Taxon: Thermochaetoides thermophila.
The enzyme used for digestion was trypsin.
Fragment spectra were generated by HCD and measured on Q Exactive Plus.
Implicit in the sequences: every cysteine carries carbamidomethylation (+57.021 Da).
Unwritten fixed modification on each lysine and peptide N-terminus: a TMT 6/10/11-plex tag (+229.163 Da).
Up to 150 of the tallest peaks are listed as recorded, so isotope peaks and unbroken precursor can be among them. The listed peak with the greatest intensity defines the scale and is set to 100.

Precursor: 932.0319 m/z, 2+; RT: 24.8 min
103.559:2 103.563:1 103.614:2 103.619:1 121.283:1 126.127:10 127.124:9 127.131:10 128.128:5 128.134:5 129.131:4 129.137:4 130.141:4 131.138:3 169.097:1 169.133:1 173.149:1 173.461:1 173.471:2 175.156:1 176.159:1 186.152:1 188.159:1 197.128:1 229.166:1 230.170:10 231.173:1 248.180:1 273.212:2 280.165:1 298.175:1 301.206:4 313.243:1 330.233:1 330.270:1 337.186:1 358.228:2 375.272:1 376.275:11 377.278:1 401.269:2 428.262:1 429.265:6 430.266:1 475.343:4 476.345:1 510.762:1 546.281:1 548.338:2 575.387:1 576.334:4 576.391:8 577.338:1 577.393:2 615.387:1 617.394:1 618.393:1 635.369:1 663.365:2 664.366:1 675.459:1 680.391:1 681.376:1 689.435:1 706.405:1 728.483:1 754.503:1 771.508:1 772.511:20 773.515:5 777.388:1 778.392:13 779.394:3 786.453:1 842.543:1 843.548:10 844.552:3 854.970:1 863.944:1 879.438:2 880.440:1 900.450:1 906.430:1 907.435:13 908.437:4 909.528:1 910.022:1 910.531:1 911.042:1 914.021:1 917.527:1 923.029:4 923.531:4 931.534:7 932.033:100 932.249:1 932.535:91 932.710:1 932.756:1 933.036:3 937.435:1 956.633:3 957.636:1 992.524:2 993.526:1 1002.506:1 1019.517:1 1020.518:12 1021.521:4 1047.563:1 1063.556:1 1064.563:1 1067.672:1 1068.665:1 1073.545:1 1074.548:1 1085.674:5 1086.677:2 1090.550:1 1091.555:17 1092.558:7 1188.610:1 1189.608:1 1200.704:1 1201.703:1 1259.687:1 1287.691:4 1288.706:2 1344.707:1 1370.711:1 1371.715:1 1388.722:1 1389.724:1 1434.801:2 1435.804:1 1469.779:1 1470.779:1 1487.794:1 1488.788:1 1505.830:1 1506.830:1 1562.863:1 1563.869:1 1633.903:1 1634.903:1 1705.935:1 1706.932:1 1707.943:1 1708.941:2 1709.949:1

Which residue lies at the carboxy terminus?
K (lysine).

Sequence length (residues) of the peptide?
It has 14 residues.

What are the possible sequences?
AGAFSDEIAPVTVK
Reliability: 99%

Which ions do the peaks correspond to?
126.127 reporter, 127.124 reporter, 127.131 reporter, 128.128 reporter, 128.134 reporter, 129.131 reporter, 129.137 reporter, 130.141 reporter, 131.138 reporter, 169.097 int(AP), 169.133 int(PV-28), 197.128 int(PV), 230.170 tag ion, 231.173 tag ion 13C, 273.212 a(1), 280.165 int(PVT-18), 298.175 int(PVT), 301.206 b(1), 330.233 a(2), 358.228 b(2), 376.275 y(1), 377.278 y(1) 13C, 401.269 a(3), 429.265 b(3), 430.266 b(3) 13C, 475.343 y(2), 476.345 y(2) 13C, 548.338 a(4), 576.334 b(4), 576.391 y(3), 577.338 b(4) 13C, 577.393 y(3) 13C, 635.369 y(10)-18^2+, 663.365 b(5), 664.366 b(5) 13C, 675.459 y(4), 754.503 y(5)-18, 772.511 y(5), 773.515 y(5) 13C, 778.392 b(6), 779.394 b(6) 13C, 843.548 y(6), 844.552 y(6) 13C, 879.438 a(7), 880.440 a(7) 13C, 907.435 b(7), 908.437 b(7) 13C, 923.029 precursor-18^2+, 923.531 precursor-18^2+ 13C, 932.033 precursor^2+, 932.535 precursor^2+ 13C, 933.036 precursor^2+ 13C2, 956.633 y(7), 957.636 y(7) 13C, 992.524 a(8), 993.526 a(8) 13C, 1002.506 b(8)-18, 1020.518 b(8), 1021.521 b(8) 13C, 1063.556 a(9), 1064.563 a(9) 13C, 1067.672 y(8)-18, 1073.545 b(9)-18, 1074.548 b(9)-18 13C, 1085.674 y(8), 1086.677 y(8) 13C, 1091.555 b(9), 1092.558 b(9) 13C, 1188.610 b(10), 1189.608 b(10) 13C, 1200.704 y(9), 1201.703 y(9) 13C, 1370.711 b(12)-18, 1371.715 b(12)-18 13C, 1388.722 b(12), 1389.724 b(12) 13C, 1434.801 y(11), 1435.804 y(11) 13C, 1469.779 b(13)-18, 1470.779 b(13)-18 13C, 1487.794 b(13), 1488.788 b(13) 13C, 1505.830 y(12), 1506.830 y(12) 13C, 1562.863 y(13), 1563.869 y(13) 13C